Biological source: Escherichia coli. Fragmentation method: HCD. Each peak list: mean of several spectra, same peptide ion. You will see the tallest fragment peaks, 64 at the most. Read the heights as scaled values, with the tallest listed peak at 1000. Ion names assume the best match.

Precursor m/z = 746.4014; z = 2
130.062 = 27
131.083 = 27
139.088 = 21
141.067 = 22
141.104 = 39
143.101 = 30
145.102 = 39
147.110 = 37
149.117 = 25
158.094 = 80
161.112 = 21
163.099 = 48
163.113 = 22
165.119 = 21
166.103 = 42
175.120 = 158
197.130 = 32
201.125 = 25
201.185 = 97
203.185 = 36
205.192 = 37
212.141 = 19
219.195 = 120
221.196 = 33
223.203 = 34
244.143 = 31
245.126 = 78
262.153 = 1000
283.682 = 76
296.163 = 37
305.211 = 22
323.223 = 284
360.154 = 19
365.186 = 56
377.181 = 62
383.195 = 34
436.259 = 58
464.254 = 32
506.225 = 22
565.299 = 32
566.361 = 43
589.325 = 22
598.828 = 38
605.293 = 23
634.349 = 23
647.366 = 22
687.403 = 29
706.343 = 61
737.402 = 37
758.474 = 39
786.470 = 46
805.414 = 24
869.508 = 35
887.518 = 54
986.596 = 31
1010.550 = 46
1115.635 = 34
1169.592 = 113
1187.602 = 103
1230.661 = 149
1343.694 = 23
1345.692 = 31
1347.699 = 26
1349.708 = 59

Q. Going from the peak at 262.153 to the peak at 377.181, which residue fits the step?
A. The separation is 115.028, consistent with aspartate (D) at residue mass 115.027.

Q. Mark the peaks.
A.
y1 +R	175.120
y2 +S	262.153
y3 +D	377.181
y4 +E	506.225
y5 +V	605.293
y6 +T	706.343
y7 +V	805.414
b4	687.403
b5 +V	786.470
b6 +T	887.518
b7 +V	986.596
b8 +E	1115.635
b9 +D	1230.661
y1-NH3	158.094
y2-H2O	244.143
y2-NH3	245.126
y3-NH3	360.154
b6-H2O	869.508
a5	758.474
p-H2O²⁺	737.402
internal VT	201.125
intact tag	305.211

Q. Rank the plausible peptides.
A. [iTRAQ8plex]-Q[Gln->pyro-Glu]LASVTVEDSR
ID confidence: confident

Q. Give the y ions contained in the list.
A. y1, y2, y3, y4, y5, y6 and y7.

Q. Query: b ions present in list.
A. b4, b5, b6, b7, b8 and b9.

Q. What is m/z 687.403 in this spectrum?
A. m/z 687.403: b4, the first 4 residues (QLAS), charge 1+.